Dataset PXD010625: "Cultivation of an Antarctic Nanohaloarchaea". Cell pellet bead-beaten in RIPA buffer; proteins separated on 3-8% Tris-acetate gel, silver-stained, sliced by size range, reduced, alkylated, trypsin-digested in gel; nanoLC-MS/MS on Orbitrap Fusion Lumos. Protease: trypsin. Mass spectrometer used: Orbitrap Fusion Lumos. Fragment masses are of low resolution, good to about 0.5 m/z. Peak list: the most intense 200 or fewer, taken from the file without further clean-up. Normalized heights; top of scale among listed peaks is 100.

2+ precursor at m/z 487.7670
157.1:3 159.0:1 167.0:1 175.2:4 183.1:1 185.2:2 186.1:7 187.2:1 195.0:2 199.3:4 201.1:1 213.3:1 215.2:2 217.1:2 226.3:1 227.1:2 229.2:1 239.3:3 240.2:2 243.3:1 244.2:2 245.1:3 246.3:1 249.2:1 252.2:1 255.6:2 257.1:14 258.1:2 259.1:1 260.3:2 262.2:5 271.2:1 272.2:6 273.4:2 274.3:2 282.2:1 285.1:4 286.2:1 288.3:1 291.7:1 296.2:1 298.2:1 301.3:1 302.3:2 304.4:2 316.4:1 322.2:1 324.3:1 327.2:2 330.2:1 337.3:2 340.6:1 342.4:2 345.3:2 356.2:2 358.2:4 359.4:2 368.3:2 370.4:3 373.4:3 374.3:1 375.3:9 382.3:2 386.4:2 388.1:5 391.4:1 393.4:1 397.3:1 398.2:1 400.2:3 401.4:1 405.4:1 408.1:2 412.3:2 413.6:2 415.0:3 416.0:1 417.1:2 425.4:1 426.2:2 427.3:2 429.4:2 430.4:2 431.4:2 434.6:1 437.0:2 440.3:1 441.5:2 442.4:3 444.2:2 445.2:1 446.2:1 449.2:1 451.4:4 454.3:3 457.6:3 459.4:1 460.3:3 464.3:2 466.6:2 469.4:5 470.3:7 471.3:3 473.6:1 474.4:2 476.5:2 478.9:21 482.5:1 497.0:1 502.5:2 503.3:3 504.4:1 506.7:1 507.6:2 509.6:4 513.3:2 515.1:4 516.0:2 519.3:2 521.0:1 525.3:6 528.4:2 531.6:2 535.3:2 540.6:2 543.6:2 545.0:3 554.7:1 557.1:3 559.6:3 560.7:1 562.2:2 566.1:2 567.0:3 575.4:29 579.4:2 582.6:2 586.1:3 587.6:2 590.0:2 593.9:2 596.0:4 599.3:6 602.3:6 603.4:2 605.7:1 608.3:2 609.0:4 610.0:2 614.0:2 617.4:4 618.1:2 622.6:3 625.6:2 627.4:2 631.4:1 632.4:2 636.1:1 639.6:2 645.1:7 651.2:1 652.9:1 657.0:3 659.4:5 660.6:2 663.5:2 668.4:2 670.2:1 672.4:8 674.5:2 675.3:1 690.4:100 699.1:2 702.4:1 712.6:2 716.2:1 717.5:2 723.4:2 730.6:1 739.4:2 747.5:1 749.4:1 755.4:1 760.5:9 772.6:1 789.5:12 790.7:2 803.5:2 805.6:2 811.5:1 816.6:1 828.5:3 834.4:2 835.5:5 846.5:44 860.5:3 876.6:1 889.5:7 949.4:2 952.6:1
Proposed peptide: GAGVDSLLSR, 0.99
Molecular formula: C40H71N13O15; Calculated mass: 973.5193 Da; Precursor mass error: +0.2 ppm; Intensity explained: 41%; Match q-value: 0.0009; Order not shown by the fragments: G1-A2, S6-L7
Assigned peaks: 175.2: y1, 186.1: b3, 245.1: y2-NH3, 257.1: a4, 262.2: y2, 285.1: b4, 358.2: y3-NH3, 375.3: y3, 400.2: b5, 470.3: y4-H2O, 478.9: precursor-H2O 2+, 575.4: y5, 672.4: y6-H2O, 690.4: y6, 789.5: y7, 790.7: y7 iso1, 846.5: y8